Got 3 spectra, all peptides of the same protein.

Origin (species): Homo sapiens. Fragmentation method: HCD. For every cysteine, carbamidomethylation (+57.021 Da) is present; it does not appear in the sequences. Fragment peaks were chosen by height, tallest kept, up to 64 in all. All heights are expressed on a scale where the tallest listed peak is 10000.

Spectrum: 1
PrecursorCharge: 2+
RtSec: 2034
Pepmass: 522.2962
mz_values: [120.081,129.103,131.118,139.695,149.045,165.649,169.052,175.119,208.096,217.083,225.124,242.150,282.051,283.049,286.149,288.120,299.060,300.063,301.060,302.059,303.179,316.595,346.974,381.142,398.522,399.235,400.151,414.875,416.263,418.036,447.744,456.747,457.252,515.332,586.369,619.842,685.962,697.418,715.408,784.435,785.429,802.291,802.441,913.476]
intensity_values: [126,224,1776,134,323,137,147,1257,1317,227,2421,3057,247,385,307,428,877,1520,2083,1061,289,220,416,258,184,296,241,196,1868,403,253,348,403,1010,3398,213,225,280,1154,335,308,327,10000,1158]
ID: LQSEAVLQR
Reliability: confident
Fragment matches: 802.441 -> y7; 586.369 -> y5; 242.150 -> b2; 225.124 -> b2-NH3; 416.263 -> y3; 175.119 -> y1; 913.476 -> y8-NH3; 715.408 -> y6; 515.332 -> y4; 288.120 -> SEA internal; 457.252 -> y8-H2O++ 13C; 456.747 -> y8-H2O++; 784.435 -> y7-H2O; 286.149 -> y2-NH3; 399.235 -> y3-NH3; 303.179 -> y2; 217.083 -> SE internal

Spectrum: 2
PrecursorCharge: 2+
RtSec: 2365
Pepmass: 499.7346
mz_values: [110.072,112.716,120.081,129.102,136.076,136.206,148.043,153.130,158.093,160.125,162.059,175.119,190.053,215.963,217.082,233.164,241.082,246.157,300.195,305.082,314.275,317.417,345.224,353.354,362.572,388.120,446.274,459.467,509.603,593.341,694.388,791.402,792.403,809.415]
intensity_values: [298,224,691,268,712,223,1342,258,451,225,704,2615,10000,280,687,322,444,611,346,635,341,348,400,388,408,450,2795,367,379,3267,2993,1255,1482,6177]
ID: [Acetyl]-M[Oxidation]DTFTVAR
Reliability: confident
Fragment matches: 190.053 -> b1; 809.415 -> y7; 593.341 -> y5; 694.388 -> y6; 446.274 -> y4; 175.119 -> y1; 791.402 -> y7-H2O; 162.059 -> a1; 120.081 -> immonium F; 217.082 -> DT internal; 305.082 -> b2; 246.157 -> y2; 158.093 -> y1-NH3; 388.120 -> b3-H2O; 241.082 -> b2-CH4SO; 345.224 -> y3

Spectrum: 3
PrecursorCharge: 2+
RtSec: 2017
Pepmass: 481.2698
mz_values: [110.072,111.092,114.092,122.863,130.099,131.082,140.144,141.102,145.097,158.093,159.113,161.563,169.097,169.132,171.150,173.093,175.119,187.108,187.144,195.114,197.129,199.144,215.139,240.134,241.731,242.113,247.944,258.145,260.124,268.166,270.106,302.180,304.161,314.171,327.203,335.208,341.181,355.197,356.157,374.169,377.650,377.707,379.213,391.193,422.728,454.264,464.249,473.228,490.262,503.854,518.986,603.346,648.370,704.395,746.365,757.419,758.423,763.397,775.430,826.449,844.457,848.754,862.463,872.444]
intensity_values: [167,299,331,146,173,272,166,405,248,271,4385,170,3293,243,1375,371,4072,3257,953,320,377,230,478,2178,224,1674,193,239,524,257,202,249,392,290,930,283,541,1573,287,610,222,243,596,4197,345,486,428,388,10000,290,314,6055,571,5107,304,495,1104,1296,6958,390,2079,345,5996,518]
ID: VSATLVSER
Reliability: confident
Fragment matches: 490.262 -> y4; 775.430 -> y7; 603.346 -> y5; 862.463 -> y8; 704.395 -> y6; 159.113 -> a2; 391.193 -> y3; 175.119 -> y1; 169.097 -> b2-H2O; 187.108 -> b2; 240.134 -> b3-H2O; 844.457 -> y8-H2O; 242.113 -> SAT-H2O internal; 187.144 -> TL-CO internal; 374.169 -> y3-NH3; 379.213 -> y7-H2O++; 341.181 -> b4-H2O; 260.124 -> SAT internal; 757.419 -> y7-H2O; 454.264 -> b5-H2O; 215.139 -> TL internal; 304.161 -> y2; 197.129 -> TL-H2O internal; 173.093 -> AT internal; 422.728 -> y8-H2O++; 158.093 -> y1-NH3; 302.180 -> y5++; 145.097 -> AT-CO internal; 258.145 -> b3

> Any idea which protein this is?
Thioredoxin domain-containing protein 11 (TXNDC11, Q6PKC3).

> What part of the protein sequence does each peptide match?
MDTFTVAR (738-745), LQSEAVLQR (816-824), VSATLVSER (970-978).

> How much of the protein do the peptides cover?
26 of 985 residues covered (3%).